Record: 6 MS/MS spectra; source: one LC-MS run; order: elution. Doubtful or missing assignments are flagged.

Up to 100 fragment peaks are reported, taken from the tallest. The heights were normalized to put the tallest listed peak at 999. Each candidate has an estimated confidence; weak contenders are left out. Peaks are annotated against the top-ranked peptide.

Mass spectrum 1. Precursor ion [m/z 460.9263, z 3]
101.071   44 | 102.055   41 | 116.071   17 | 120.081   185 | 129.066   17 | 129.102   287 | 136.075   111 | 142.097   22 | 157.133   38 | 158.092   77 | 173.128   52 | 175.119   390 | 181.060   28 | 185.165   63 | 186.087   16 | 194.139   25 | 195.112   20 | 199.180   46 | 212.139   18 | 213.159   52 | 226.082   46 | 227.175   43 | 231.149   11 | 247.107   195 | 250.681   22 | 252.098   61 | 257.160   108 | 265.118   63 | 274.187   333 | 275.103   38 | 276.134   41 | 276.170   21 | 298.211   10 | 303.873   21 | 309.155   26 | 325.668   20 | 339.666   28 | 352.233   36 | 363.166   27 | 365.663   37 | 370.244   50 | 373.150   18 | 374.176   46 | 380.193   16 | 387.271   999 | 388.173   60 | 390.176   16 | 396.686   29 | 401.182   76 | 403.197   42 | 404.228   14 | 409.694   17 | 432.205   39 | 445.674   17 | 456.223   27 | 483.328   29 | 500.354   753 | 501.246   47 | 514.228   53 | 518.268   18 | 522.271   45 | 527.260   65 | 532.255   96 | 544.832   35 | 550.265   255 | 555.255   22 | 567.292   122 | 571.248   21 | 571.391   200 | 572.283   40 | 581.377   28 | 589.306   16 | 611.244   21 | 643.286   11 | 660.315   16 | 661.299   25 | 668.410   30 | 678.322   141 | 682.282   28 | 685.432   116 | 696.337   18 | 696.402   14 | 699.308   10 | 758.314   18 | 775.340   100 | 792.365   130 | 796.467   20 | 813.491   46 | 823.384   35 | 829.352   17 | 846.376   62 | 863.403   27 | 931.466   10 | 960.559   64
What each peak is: 175.119 [y1] | 274.187 [y2] | 387.271 [y3] | 194.139 [y3++] | 500.354 [y4] | 250.681 [y4++] | 571.391 [y5] | 685.432 [y6] | 813.491 [y7] | 960.559 [y8] | 544.832 [y9++] | 696.337 [b5] | 158.092 [y1-NH3] | 257.160 [y2-NH3] | 370.244 [y3-NH3] | 483.328 [y4-NH3] | 668.410 [y6-NH3] | 796.467 [y7-NH3] | 275.103 [b2-H2O] | 403.197 [b3-H2O] | 550.265 [b4-H2O] | 678.322 [b5-H2O] | 339.666 [b5-H2O++] | 792.365 [b6-H2O] | 396.686 [b6-H2O++] | 863.403 [b7-H2O] | 432.205 [b7-H2O++] | 102.055 [a1] | 265.118 [a2] | 185.165 [int. LV-CO] | 186.087 [int. NA] | 199.180 [int. LL-CO] | 213.159 [int. LV] | 227.175 [int. LL] | 276.134 [int. FQ] | 276.170 [int. KF] | 298.211 [int. ALL] | 390.176 [int. FQN] | 404.228 [int. KFQ] | 518.268 [int. KFQN] | 567.292 [int. YKFQ] | 101.071 [imm(Q)] | 120.081 [imm(F)] | 136.075 [imm(Y)]
Shortlist:
#1 EYKFQNALLVR	secure, 99%

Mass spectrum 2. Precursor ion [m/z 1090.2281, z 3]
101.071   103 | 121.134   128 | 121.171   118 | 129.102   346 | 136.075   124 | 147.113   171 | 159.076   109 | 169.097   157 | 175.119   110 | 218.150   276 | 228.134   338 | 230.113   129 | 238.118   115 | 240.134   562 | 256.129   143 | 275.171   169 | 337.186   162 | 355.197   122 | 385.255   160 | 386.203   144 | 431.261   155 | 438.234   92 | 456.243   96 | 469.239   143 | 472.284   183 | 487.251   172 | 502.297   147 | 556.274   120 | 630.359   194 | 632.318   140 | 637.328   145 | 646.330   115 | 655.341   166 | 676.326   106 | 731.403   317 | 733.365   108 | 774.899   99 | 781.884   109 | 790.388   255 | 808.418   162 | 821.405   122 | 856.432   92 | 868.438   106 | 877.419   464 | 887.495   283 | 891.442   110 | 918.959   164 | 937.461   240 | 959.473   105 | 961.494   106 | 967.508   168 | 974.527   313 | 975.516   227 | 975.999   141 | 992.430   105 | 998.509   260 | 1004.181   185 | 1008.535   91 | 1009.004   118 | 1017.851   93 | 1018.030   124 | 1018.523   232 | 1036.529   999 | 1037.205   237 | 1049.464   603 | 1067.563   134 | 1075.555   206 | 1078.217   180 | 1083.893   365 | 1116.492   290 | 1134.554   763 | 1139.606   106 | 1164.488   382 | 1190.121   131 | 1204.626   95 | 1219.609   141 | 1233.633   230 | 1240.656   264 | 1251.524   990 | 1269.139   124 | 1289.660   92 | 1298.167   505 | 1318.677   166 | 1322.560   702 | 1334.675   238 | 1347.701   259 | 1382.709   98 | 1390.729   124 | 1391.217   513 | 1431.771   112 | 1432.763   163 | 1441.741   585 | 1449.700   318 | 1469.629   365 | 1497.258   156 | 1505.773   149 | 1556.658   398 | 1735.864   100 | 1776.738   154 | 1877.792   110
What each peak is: 147.113 [y1] | 218.150 [y2] | 431.261 [y4] | 502.297 [y5] | 630.359 [y7] | 731.403 [y8] | 887.495 [y10] | 974.527 [y11] | 1134.554 [y12] | 1233.633 [y13] | 1334.675 [y14] | 1449.700 [y15] | 1735.864 [y18] | 868.438 [y18++] | 918.959 [y19++] | 1075.555 [y22++] | 1139.606 [y23++] | 1190.121 [y24++] | 1240.656 [y25++] | 1298.167 [y26++] | 1347.701 [y27++] | 1391.217 [y28++] | 1441.741 [y29++] | 1505.773 [y30++] | 1004.181 [y30+++] | 1037.205 [y31+++] | 159.076 [b2] | 386.203 [b4] | 487.251 [b5] | 1219.609 [b12] | 1318.677 [b13] | 1431.771 [b14] | 967.508 [b19++] | 1018.030 [b20++] | 1067.563 [b21++] | 1269.139 [b25++] | 129.102 [y1-H2O] | 1289.660 [y26-NH3++] | 1382.709 [y28-NH3++] | 1497.258 [y30-NH3++] | 240.134 [b3-H2O] | 469.239 [b5-H2O] | 556.274 [b6-H2O] | 655.341 [b7-H2O] | 1083.893 [p-H2O+++] | 228.134 [int. VQ] | 230.113 [int. QT] | 101.071 [imm(Q)] | 1018.523 [b20++ 13C] | 1432.763 [b14 13C]
Shortlist:
#1 GTVQTSVDTTKTVLTGTKDTVC[Carbamidomethyl]SGVTGAANVAK picked at isotope +1	secure, 99%

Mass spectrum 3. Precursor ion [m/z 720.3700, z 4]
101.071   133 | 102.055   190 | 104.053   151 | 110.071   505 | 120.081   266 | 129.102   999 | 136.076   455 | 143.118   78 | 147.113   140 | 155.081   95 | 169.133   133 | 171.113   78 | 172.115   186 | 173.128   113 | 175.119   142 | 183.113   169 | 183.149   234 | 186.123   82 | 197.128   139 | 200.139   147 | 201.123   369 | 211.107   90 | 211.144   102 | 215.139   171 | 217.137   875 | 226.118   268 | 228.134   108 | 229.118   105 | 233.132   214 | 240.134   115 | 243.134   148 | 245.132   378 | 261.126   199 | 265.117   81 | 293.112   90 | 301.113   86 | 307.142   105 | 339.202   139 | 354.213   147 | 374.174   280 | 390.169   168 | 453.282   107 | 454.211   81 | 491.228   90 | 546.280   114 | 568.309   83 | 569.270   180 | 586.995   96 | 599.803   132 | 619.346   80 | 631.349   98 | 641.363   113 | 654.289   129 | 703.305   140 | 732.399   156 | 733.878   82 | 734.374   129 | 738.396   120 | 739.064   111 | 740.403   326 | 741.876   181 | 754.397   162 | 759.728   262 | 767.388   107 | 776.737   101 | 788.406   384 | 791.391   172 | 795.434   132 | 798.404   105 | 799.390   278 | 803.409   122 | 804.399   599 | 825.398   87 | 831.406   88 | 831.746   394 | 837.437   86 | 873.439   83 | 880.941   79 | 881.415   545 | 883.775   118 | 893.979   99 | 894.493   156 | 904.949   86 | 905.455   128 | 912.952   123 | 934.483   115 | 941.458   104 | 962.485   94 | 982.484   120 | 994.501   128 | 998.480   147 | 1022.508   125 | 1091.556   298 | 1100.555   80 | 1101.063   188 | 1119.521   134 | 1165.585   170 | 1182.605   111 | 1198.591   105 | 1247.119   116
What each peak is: 175.119 [y1] | 804.399 [y8] | 941.458 [y9] | 998.480 [y10] | 1198.591 [y12] | 599.803 [y12++] | 741.876 [y16++] | 799.390 [y17++] | 912.952 [y19++] | 962.485 [y20++] | 759.728 [y23+++] | 245.132 [b2] | 374.174 [b3] | 791.391 [b15++] | 740.403 [y8-CH4SO] | 934.483 [y10-CH4SO] | 491.228 [y10-NH3++] | 767.388 [y17-CH4SO++] | 217.137 [a2] | 228.134 [int. GAV] | 301.113 [int. N[Deamidated]GGA] | 354.213 [int. PQK] | 453.282 [int. PQKV] | 101.071 [imm(Q)] | 102.055 [imm(E)] | 104.053 [imm(M)] | 110.071 [imm(H)]
Shortlist:
#1 MLEIDPQKVNIN[Deamidated]GGAVSLGHPIGM[Oxidation]SGAR	probable, 85%

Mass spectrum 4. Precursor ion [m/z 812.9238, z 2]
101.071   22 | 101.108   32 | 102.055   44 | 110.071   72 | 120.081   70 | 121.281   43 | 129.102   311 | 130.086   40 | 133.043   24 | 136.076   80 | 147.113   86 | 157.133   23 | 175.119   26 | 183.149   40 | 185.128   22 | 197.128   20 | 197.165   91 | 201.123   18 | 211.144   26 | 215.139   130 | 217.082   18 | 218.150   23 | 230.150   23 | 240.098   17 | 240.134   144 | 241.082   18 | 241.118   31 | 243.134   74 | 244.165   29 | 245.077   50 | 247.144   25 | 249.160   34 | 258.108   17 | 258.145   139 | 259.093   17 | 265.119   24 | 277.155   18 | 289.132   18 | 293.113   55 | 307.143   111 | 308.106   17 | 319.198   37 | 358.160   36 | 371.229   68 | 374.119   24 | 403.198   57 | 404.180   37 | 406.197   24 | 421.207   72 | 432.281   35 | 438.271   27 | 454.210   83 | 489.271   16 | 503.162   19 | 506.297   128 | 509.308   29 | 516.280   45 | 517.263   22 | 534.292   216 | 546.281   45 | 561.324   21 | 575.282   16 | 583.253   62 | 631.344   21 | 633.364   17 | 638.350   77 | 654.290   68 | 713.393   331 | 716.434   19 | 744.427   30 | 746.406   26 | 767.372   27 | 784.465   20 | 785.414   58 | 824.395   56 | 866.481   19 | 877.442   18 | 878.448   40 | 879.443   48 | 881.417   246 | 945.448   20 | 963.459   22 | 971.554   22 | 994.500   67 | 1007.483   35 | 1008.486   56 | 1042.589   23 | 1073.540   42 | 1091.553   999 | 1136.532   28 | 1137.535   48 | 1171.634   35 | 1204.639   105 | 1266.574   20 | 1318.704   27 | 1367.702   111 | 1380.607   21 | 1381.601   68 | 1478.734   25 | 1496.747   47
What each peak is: 147.113 [y1] | 307.143 [y2] | 454.210 [y3] | 583.253 [y4] | 654.290 [y5] | 767.372 [y6] | 824.395 [y7] | 881.417 [y8] | 994.500 [y9] | 1091.553 [y10] | 546.281 [y10++] | 1204.639 [y11] | 1367.702 [y12] | 1496.747 [y13] | 258.145 [b2] | 421.207 [b3] | 534.292 [b4] | 631.344 [b5] | 744.427 [b6] | 971.554 [b9] | 1042.589 [b10] | 1171.634 [b11] | 1318.704 [b12] | 1478.734 [b13] | 129.102 [y1-H2O] | 130.086 [y1-NH3] | 289.132 [y2-H2O] | 1073.540 [y10-H2O] | 240.134 [b2-H2O] | 241.118 [b2-NH3] | 403.198 [b3-H2O] | 404.180 [b3-NH3] | 516.280 [b4-H2O] | 517.263 [b4-NH3] | 101.108 [a1] | 230.150 [a2] | 506.297 [a4] | 716.434 [a6] | 157.133 [int. LA-CO] | 183.149 [int. LP-CO] | 185.128 [int. LA] | 211.144 [int. LP] | 249.160 [int. YL-CO] | 265.119 [int. EY-CO] | 277.155 [int. YL] | 293.113 [int. EY] | 308.106 [int. FC[Carbamidomethyl]] | 406.197 [int. EYL] | 438.271 [int. PIGGL] | 509.308 [int. PIGGLA] | 102.055 [imm(E)] | 120.081 [imm(F)] | 133.043 [imm(C(cam))] | 136.076 [imm(Y)]
Shortlist:
#1 KEYLPIGGLAEFC[Carbamidomethyl]K	secure, 99%

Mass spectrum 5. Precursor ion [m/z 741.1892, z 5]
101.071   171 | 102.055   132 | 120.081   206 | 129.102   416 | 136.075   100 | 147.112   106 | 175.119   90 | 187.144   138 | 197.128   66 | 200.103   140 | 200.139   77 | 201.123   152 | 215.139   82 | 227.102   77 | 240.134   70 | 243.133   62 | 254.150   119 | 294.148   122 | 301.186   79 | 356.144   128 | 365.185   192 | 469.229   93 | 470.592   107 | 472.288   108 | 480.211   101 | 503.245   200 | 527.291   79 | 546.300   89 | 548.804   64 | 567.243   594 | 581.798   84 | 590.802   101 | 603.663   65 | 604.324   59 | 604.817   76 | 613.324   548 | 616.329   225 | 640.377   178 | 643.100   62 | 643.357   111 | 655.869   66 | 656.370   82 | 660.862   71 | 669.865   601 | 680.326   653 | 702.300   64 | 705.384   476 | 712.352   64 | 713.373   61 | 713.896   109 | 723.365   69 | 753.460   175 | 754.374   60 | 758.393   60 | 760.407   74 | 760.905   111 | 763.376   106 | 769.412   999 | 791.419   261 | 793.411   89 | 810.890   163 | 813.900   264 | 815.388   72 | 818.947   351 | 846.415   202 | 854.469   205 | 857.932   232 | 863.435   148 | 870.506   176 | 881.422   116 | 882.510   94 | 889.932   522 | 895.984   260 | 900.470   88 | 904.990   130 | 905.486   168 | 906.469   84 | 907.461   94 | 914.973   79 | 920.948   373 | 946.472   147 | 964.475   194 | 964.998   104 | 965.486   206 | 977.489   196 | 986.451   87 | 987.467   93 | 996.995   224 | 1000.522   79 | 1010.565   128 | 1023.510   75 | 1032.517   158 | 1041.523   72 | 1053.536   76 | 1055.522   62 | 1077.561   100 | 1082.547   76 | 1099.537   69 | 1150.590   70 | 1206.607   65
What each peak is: 147.112 [y1] | 294.148 [y2] | 365.185 [y3] | 480.211 [y4] | 567.243 [y5] | 680.326 [y6] | 793.411 [y7] | 907.461 [y8] | 964.475 [y9] | 1077.561 [y10] | 1206.607 [y11] | 810.890 [y15++] | 846.415 [y16++] | 889.932 [y17++] | 946.472 [y18++] | 996.995 [y19++] | 1032.517 [y20++] | 472.288 [b4] | 870.506 [b8] | 548.804 [b10++] | 613.324 [b11++] | 669.865 [b12++] | 705.384 [b13++] | 470.592 [b13+++] | 769.412 [b14++] | 818.947 [b15++] | 546.300 [b15+++] | 854.469 [b16++] | 904.990 [b17++] | 603.663 [b17+++] | 129.102 [y1-H2O] | 301.186 [y3-CH4SO] | 503.245 [y5-CH4SO] | 616.329 [y6-CH4SO] | 857.932 [y17-CH4SO++] | 881.422 [y17-NH3++] | 964.998 [y19-CH4SO++] | 1000.522 [y20-CH4SO++] | 1023.510 [y20-H2O++] | 240.134 [b2-NH3] | 120.081 [b2-H2O++] | 604.324 [b11-H2O++] | 660.862 [b12-H2O++] | 760.407 [b14-H2O++] | 760.905 [b14-NH3++] | 895.984 [b17-H2O++] | 187.144 [int. TI-CO] | 197.128 [int. PV] | 200.103 [int. AQ] | 201.123 [int. VT] | 215.139 [int. TI] | 227.102 [int. PE] | 243.133 [int. EI] | 356.144 [int. PEE] | 469.229 [int. PEEI] | 101.071 [imm(Q)] | 102.055 [imm(E)] | 905.486 [b17++ 13C] | 965.486 [y9 13C]
Shortlist:
#1 KQSKPVTTPEEIAQVATISANGDKEIGNIISDAM[Oxidation]K picked at isotope +2	secure, 99%

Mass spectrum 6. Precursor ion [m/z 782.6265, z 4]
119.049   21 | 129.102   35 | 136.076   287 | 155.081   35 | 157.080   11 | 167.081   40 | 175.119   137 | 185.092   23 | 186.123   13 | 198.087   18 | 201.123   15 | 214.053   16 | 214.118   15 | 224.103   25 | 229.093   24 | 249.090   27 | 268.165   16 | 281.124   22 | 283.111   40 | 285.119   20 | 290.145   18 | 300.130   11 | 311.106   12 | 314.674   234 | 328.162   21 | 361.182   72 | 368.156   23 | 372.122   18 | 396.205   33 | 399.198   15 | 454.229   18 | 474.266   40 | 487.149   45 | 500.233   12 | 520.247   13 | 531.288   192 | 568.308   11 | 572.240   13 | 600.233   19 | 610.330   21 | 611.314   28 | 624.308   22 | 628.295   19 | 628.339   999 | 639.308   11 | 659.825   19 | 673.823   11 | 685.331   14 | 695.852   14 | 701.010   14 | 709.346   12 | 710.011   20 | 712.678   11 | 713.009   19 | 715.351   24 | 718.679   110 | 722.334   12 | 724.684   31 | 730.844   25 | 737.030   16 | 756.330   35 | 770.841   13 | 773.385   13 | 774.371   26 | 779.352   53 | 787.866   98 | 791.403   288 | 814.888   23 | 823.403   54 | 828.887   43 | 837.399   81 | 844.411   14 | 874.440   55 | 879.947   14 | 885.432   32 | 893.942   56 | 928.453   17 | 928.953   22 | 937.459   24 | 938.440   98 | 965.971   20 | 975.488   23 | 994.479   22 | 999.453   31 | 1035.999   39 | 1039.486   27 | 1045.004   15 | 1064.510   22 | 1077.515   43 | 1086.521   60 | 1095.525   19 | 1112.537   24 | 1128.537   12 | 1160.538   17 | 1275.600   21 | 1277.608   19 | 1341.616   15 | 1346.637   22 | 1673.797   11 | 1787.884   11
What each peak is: 175.119 [y1] | 290.145 [y2] | 361.182 [y3] | 474.266 [y4] | 531.288 [y5] | 628.339 [y6] | 314.674 [y6++] | 791.403 [y7] | 396.205 [y7++] | 938.440 [y8] | 1039.486 [y9] | 520.247 [y9++] | 1341.616 [y13] | 372.122 [b3] | 487.149 [b4] | 600.233 [b5] | 756.330 [b6] | 999.453 [b8] | 500.233 [b8++] | 1112.537 [b9] | 1275.600 [b10] | 1346.637 [b11] | 673.823 [b11++] | 730.844 [b12++] | 787.866 [b13++] | 1673.797 [b14] | 837.399 [b14++] | 893.942 [b15++] | 937.459 [b16++] | 965.971 [b17++] | 994.479 [b18++] | 1045.004 [b19++] | 1095.525 [b20++] | 610.330 [y6-H2O] | 611.314 [y6-NH3] | 773.385 [y7-H2O] | 774.371 [y7-NH3] | 874.440 [y8-CH4SO] | 975.488 [y9-CH4SO] | 1277.608 [y13-CH4SO] | 722.334 [b12-NH3++] | 779.352 [b13-NH3++] | 828.887 [b14-NH3++] | 885.432 [b15-NH3++] | 928.453 [b16-H2O++] | 928.953 [b16-NH3++] | 1035.999 [b19-H2O++] | 1086.521 [b20-H2O++] | 1160.538 [b21-NH3++] | 572.240 [a5] | 155.081 [int. PG] | 186.123 [int. NV-CO] | 201.123 [int. LS] | 214.118 [int. NV] | 229.093 [int. NN] | 249.090 [int. TM[Oxidation]] | 268.165 [int. PGI] | 283.111 [int. M[Oxidation]Y-CO] | 300.130 [int. ANN] | 311.106 [int. M[Oxidation]Y] | 328.162 [int. NNV] | 399.198 [int. ANNV] | 454.229 [int. PGIAD] | 136.076 [imm(Y)]
Shortlist:
#1 C[Pyro-carbamidomethyl]DIDIRKDLYANNVLSGGTTM[Oxidation]YPGIADR	favoured, 70%

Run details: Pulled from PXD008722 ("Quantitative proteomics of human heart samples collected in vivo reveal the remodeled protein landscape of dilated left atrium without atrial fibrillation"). The sample is from Homo sapiens. Conditions of this sample: material: right atrium biopsy; clinical group: mitral valve regurgitation; fraction: 4. Protein cleavage by trypsin. For these measurements the instrument was Q Exactive and fragmentation was done by HCD.